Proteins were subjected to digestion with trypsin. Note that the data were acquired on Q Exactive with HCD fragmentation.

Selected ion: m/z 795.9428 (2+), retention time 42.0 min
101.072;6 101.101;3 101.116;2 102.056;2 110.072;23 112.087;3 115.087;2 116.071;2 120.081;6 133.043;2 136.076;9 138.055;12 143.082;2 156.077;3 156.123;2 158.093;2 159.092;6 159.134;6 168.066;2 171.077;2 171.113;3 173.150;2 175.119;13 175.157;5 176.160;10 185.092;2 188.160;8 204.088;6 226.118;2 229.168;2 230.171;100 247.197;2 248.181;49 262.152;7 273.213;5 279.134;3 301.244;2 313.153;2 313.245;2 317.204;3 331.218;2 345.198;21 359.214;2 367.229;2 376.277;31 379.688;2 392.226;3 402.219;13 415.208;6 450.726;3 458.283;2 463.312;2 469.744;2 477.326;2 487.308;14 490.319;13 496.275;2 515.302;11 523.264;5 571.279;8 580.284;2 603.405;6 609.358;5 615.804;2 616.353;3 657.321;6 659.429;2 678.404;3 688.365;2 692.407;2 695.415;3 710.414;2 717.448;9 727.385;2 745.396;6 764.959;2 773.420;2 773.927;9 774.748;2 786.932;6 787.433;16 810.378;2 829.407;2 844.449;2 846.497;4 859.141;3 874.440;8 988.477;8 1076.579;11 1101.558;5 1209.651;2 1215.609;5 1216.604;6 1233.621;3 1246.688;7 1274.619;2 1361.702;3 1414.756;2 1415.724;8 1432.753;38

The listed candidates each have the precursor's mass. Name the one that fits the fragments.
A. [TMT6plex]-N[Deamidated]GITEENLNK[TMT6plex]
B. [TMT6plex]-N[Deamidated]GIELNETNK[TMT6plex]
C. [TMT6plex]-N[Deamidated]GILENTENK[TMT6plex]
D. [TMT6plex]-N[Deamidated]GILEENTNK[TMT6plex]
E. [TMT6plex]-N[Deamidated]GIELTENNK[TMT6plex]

Answer: A
Matched b and y ions: 16 for A, 9 for B, 9 for C, 9 for D and 9 for E.

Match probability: 99%
Matched peaks: 376.277 [y1] | 490.319 [y2] | 603.405 [y3] | 717.448 [y4] | 846.497 [y5] | 1076.579 [y7] | 1246.688 [y9] | 345.198 [b1] | 402.219 [b2] | 515.302 [b3] | 616.353 [b4] | 745.396 [b5] | 874.440 [b6] | 988.477 [b7] | 1101.558 [b8] | 1215.609 [b9] | 727.385 [b5-H2O] | 317.204 [a1] | 487.308 [a3] | 786.932 [prec-H2O++] | 787.433 [prec-NH3++] | 102.056 [Imm-E] | 230.171 [cleaved tag] | 1216.604 [b9 13C]